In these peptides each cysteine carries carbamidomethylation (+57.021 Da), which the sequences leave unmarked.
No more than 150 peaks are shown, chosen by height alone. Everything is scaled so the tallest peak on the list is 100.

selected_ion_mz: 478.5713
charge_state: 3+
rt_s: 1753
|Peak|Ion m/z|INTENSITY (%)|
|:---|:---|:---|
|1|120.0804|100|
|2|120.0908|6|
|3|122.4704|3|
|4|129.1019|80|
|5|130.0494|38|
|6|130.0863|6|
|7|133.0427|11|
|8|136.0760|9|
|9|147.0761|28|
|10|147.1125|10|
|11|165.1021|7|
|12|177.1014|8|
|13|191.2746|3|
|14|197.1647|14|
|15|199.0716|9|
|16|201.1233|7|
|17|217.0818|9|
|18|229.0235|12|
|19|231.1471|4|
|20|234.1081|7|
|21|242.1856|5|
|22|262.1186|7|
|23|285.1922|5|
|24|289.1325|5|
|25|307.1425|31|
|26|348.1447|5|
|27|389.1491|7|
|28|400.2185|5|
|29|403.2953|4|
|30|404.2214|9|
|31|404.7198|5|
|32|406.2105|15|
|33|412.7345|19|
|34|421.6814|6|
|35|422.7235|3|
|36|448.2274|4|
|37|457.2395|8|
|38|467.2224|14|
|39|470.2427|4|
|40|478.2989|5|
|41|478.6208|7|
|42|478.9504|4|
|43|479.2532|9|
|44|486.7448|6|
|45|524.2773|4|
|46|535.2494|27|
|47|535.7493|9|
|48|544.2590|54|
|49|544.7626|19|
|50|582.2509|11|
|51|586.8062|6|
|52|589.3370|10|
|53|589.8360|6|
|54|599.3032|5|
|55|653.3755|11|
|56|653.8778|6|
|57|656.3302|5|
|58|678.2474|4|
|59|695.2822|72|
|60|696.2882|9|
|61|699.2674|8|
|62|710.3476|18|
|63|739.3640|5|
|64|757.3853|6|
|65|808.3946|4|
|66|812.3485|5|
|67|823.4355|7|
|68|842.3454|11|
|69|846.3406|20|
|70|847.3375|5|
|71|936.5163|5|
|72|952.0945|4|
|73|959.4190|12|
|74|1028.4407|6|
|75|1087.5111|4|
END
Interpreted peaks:
ion	m/z
y1	147.0761
y2	234.1081
b2	242.1856
b8 2+	422.7235
b9 2+	486.7448
b10	1087.5111
b10 2+	544.2590
y1-NH3	130.0494
y2-NH3	217.0818
b10-H2O 2+	535.2494
imm F	120.0804
b10-H2O 2+ 13C	535.7493
b10 2+ 13C	544.7626
Top candidate: KIFSGSSHQDLSQ (confidence 99%)
Modified residues: none; Chemical formula: C61H96N18O22; Monoisotopic mass: 1432.6947 Da; Error: -1.8 ppm; Intensity explained: 33%; Bonds covered: 6 of 12; Measured neutral mass: 1432.692 Da
Likely also present: KKLQLIKDYRE, 3+, precursor 478.62. Ions: y3 467.2224, y4 582.2509, y5 710.3476, y7 936.5163

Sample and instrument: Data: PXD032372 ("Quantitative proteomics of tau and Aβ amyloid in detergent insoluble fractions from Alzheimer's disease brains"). Sampled organism(s): Homo sapiens. Proteolysis: Lys-N. MS instrument: Orbitrap Eclipse | fragmentation: HCD.